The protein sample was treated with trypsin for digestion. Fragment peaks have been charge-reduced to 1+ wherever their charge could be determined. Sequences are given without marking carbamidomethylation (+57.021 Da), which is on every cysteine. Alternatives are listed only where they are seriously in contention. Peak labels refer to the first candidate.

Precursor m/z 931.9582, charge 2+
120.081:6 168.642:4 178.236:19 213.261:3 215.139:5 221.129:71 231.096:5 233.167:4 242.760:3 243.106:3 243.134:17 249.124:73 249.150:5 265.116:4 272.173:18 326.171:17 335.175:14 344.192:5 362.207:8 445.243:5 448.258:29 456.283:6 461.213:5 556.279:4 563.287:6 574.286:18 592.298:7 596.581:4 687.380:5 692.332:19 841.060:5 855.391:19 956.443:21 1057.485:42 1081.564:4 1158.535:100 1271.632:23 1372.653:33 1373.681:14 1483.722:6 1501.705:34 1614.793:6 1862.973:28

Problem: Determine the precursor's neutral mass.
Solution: Neutral mass: 1861.902 Da; formula: (m/z − 1.00728) × 2.

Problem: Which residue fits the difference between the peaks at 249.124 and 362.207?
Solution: The step is 113.083; leucine or isoleucine (L/I) has residue mass 113.084 and matches it.

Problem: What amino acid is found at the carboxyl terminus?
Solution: Lysine, K.

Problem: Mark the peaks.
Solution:
335.18	y3 +GMK
448.26	y4 +L
563.29	y5 +D
692.33	y6 +E
855.39	y7 +Y
956.44	y8 +T
1057.49	y9 +T
1158.54	y10 +T
1501.71	y13 +ETI
1614.79	y14 +I
249.12	b2 +TF
362.21	b3 +I
592.30	b5 +ET
574.29	b5-18
221.13	a2
215.14	int TI
231.10	int ET
243.13	int IE
120.08	F immonium

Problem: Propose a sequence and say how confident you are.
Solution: TFIETITTTYEDLGMK (firm)

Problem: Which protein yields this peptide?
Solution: Beta-parvin (LOC113495957, A0A7E5VQY7, Trichoplusia ni), residues 225 to 240.

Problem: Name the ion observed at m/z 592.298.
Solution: m/z 592.298 is identified as b5, representing the first 5 residues (TFIET), charge 1+.